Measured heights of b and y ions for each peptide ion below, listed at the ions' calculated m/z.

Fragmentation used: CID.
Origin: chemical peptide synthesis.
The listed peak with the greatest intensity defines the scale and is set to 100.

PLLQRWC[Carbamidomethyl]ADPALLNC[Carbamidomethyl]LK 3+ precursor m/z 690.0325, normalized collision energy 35
211.14	3	b2
260.20	1	y2
304.70	1	b5 2+
324.18	2	y5 2+
324.23	2	b3
380.72	1	y6 2+
397.74	1	b6 2+
416.24	1	y7 2+
420.23	1	y3
452.29	1	b4
464.77	37	y8 2+
477.75	5	b7 2+
513.27	7	b8 2+
522.28	3	y9 2+
534.27	11	y4
570.78	73	b9 2+
608.39	4	b5
619.31	3	b10 2+
637.82	1	y11 2+
647.35	19	y5
654.83	19	b11 2+
711.37	11	b12 2+
730.85	1	y12 2+
760.44	17	y6
767.91	6	b13 2+
794.47	3	b6
808.91	6	y13 2+
824.94	1	b14 2+
831.48	8	y7
872.93	18	y14 2+
904.95	2	b15 2+
928.53	69	y8
929.48	100	y15 2+
954.50	2	b7
961.49	8	b16 2+
986.02	11	y16 2+
1025.53	4	b8
1043.56	8	y9
1114.59	4	y10
1140.56	20	b9
1274.62	1	y11
1308.65	1	b11
1421.74	1	b12
1460.70	1	y12
1534.82	1	b13

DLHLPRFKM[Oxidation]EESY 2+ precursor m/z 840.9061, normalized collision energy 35
269.11	1	y2
366.18	55	b3
398.16	1	y3
440.25	1	b7 2+
475.20	1	y7 2+
479.26	32	b4
504.29	1	b8 2+
527.20	1	y4
553.25	1	y8 2+
576.31	2	b5
577.81	1	b9 2+
601.78	2	y9 2+
642.33	14	b10 2+
658.32	8	y10 2+
674.23	5	y5
706.85	49	b11 2+
726.85	32	y11 2+
732.42	11	b6
750.37	65	b12 2+
783.39	94	y12 2+
802.33	11	y6
879.48	7	b7
949.40	4	y7
1007.58	25	b8
1105.50	10	y8
1154.61	7	b9
1202.55	100	y9
1283.66	3	b10
1315.64	25	y10
1412.70	1	b11
1452.69	1	y11
1499.73	1	b12
1565.78	1	y12

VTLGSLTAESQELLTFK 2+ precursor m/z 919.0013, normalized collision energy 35
294.18	9	y2
314.21	1	b3
371.23	2	b4
395.23	44	y3
458.26	3	b5
483.27	1	y8 2+
508.31	31	y4
571.34	16	b6
583.31	2	y10 2+
621.40	18	y5
633.83	2	y11 2+
672.39	8	b7
690.37	3	y12 2+
743.43	11	b8
750.44	18	y6
762.40	8	y14 2+
818.94	34	y15 2+
869.47	8	y16 2+
872.47	20	b9
878.50	25	y7
959.50	6	b10
965.53	57	y8
1087.56	6	b11
1094.57	78	y9
1165.61	78	y10
1216.61	9	b12
1266.66	100	y11
1329.69	18	b13
1379.74	21	y12
1442.77	27	b14
1466.77	9	y13
1523.80	14	y14
1543.82	9	b15
1636.88	2	y15
1690.89	5	b16

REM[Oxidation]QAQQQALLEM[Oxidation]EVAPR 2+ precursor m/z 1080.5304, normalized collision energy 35
343.21	8	y3
433.19	7	b3
442.28	77	y4
537.29	2	y9 2+
544.25	1	b9 2+
561.24	7	b4
571.32	8	y5
572.81	5	y10 2+
600.79	6	b10 2+
632.28	7	b5
657.34	5	b11 2+
718.36	79	y6
721.86	12	b12 2+
760.34	11	b6
847.40	11	y7
859.90	8	b14 2+
864.44	1	y15 2+
888.40	19	b7
944.95	6	b16 2+
960.48	26	y8
993.47	8	b17 2+
1002.48	34	y17 2+
1073.57	14	y9
1087.49	8	b9
1144.60	12	y10
1200.58	25	b10
1272.66	7	y11
1313.66	19	b11
1400.72	3	y12
1442.71	100	b12
1528.78	4	y13
1589.74	8	b13
1599.82	4	y14
1718.78	41	b14
1727.87	6	y15
1817.85	20	b15
1874.91	13	y16
1888.89	21	b16
1985.94	2	b17

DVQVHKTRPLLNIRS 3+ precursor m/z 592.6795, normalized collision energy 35
188.12	1	y3 2+
215.10	4	b2
245.14	2	y4 2+
262.15	1	y2
290.15	1	b5 2+
301.68	1	y5 2+
343.16	14	b3
354.20	1	b6 2+
358.23	1	y6 2+
375.24	1	y3
442.23	4	b4
482.77	12	b8 2+
484.80	7	y8 2+
489.28	3	y4
531.30	13	b9 2+
535.33	36	y9 2+
579.29	6	b5
587.84	1	b10 2+
599.37	12	y10 2+
602.36	2	y5
644.38	1	b11 2+
667.90	100	y11 2+
701.40	3	b12 2+
707.38	8	b6
715.45	4	y6
717.44	54	y12 2+
781.47	49	y13 2+
808.43	2	b7
812.50	16	y7
964.53	2	b8
968.60	1	y8
1061.59	1	b9
1069.65	1	y9
1174.67	1	b10

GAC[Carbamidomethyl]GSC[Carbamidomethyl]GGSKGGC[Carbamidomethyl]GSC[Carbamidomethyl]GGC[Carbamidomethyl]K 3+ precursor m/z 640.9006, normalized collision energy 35
289.10	7	b3
291.11	1	y5 2+
307.14	1	y2
334.63	1	y6 2+
346.12	1	b4
363.14	1	y7 2+
364.16	1	y3
421.19	2	y4
433.15	2	b5
443.15	1	y8 2+
461.68	1	b10 2+
471.66	1	y9 2+
490.19	1	b11 2+
500.18	1	y10 2+
518.70	1	b12 2+
564.22	3	y11 2+
581.22	2	y5
598.72	100	b13 2+
607.74	5	y12 2+
627.23	3	b14 2+
650.20	1	b7
664.76	19	y14 2+
668.25	2	y6
670.74	1	b15 2+
707.22	1	b8
725.27	9	y7
744.78	31	y15 2+
788.29	20	y16 2+
794.26	2	b9
807.78	9	b18 2+
816.80	91	y17 2+
885.30	1	y8
887.79	4	b19 2+
896.82	28	y18 2+
922.35	1	b10
932.34	1	y19 2+
942.32	1	y9
979.37	1	b11
999.34	2	y10
1036.39	1	b12
1127.44	1	y11
1196.42	1	b13

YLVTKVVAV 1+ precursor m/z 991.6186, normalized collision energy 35
277.15	1	b2
376.22	3	b3
387.26	1	y4
477.27	6	b4
515.36	2	y5
605.37	10	b5
616.40	5	y6
704.43	57	b6
715.47	2	y7
803.50	92	b7
828.56	1	y8
874.54	100	b8

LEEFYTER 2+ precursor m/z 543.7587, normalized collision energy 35
175.12	2	y1
243.13	38	b2
284.64	1	y4 2+
304.16	4	y2
372.18	14	b3
405.21	20	y3
422.70	2	y6 2+
487.22	2	y7 2+
519.24	10	b4
568.27	27	y4
682.31	6	b5
715.34	35	y5
783.36	2	b6
844.38	100	y6
912.40	1	b7
973.43	6	y7

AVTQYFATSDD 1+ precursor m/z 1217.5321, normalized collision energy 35
400.22	1	b4
437.15	2	y4
508.19	1	y5
563.28	16	b5
655.26	29	y6
710.35	46	b6
781.39	86	b7
818.32	26	y7
882.44	100	b8
946.38	14	y8
969.47	57	b9
1047.43	32	y9
1084.49	100	b10
1146.49	1	y10

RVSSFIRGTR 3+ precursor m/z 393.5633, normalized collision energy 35
138.59	1	y2 2+
167.10	1	y3 2+
175.12	17	y1
215.62	2	b4 2+
245.15	3	y4 2+
256.18	3	b2
276.17	3	y2
289.16	3	b5 2+
301.69	7	y5 2+
333.19	41	y3
343.21	7	b3
345.70	4	b6 2+
375.22	11	y6 2+
418.74	8	y7 2+
423.75	22	b7 2+
430.24	35	b4
452.26	4	b8 2+
462.26	55	y8 2+
489.29	18	y4
502.79	19	b9 2+
511.79	100	y9 2+
577.31	57	b5
602.37	1	y5
690.39	8	b6
749.44	1	y6
903.52	1	b8
923.51	1	y8
1004.56	1	b9

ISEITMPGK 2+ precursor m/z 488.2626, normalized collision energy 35
147.11	5	y1
201.12	34	b2
204.13	5	y2
267.14	3	y5 2+
301.19	63	y3
330.17	20	b3
388.20	20	y7 2+
431.72	12	y8 2+
432.23	40	y4
443.25	30	b4
533.28	64	y5
544.30	17	b5
646.36	32	y6
675.34	20	b6
772.39	4	b7
775.40	100	y7
829.41	11	b8
862.43	49	y8